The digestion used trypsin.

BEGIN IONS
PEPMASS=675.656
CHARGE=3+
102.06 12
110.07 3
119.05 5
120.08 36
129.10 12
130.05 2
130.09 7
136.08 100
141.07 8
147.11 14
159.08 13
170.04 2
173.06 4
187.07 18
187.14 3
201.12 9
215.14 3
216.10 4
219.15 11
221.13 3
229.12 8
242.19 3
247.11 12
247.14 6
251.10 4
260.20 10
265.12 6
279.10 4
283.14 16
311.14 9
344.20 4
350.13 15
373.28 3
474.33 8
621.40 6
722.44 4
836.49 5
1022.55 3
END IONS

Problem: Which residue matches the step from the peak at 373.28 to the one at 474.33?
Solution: Spacing 101.05 -> threonine (T), residue mass 101.05.

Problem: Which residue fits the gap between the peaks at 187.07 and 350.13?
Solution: The step is 163.06; tyrosine (Y) has residue mass 163.06 and matches it.

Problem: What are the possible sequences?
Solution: GEYFVEYDGENTFTILK - 99%

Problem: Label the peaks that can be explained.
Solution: 102.06 -> immonium E | 120.08 -> immonium F | 129.10 -> y1-H2O | 130.09 -> y1-NH3 | 136.08 -> immonium Y | 147.11 -> y1 | 159.08 -> a2 | 173.06 -> int(DG) | 187.07 -> b2 | 187.14 -> y3^2+ | 201.12 -> int(VE-CO) | 215.14 -> int(TI) | 216.10 -> int(NT) | 219.15 -> int(FV-CO) | 229.12 -> int(VE) | 242.19 -> y2-H2O | 247.14 -> int(FV) | 251.10 -> int(YD-CO) | 260.20 -> y2 | 279.10 -> int(YD) | 283.14 -> int(YF-CO) | 311.14 -> int(YF) | 350.13 -> b3 | 373.28 -> y3 | 474.33 -> y4 | 621.40 -> y5 | 722.44 -> y6 | 836.49 -> y7 | 1022.55 -> y9

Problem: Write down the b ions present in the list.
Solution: b2 and b3.

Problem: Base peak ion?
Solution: m/z 136.08 corresponds to immonium Y, i.e. the immonium ion of tyrosine.

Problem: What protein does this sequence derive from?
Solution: Alpha-2u globulin (Obp3, Q63213), residues 97 to 113; it is shared, with other genes numbering 2.

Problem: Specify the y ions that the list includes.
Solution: y1, y2, y3, y4, y5, y6, y7 and y9.